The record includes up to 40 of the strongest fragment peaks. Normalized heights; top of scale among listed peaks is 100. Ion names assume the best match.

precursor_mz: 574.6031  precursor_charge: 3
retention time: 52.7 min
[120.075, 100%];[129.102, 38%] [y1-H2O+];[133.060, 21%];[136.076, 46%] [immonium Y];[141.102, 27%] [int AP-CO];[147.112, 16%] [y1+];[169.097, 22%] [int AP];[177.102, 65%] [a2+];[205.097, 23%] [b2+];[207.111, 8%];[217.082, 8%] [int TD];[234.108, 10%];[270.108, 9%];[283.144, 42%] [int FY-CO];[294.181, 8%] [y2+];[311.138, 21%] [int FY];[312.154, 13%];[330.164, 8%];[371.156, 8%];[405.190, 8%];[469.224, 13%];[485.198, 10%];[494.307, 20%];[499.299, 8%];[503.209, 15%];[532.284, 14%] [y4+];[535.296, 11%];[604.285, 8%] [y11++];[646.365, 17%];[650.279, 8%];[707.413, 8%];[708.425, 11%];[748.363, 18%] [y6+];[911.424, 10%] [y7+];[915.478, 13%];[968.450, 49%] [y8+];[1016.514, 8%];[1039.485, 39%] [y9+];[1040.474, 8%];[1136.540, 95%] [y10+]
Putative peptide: GFFYAPAGYTDHTFK
How sure: 0.99
Formula: C84H108N18O22
Backbone bonds with an ion: 10 of 14
From protein: Alpha/beta hydrolase fold-3 domain-containing protein (SMACR_05060, A0A8S8ZWQ1)
Observed mass: 1720.787 Da
Order not fixed by the main ion series: G1-F2, F3-Y4, T10-D11, H12-T13

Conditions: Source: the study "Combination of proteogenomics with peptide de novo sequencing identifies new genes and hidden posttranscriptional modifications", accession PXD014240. The sample is from Sordaria macrospora. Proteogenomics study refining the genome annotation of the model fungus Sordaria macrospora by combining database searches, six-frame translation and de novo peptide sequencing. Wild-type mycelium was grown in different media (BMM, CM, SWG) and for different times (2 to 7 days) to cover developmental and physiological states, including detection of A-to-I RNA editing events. Conditions of this sample: strain: R19027 (wild type); genotype: wild type; genome: PRJNA391581; material: mycelium; time: 7 days; medium: BMM liquid medium; method: trypsin digestion, pH 8. Digestion: trypsin.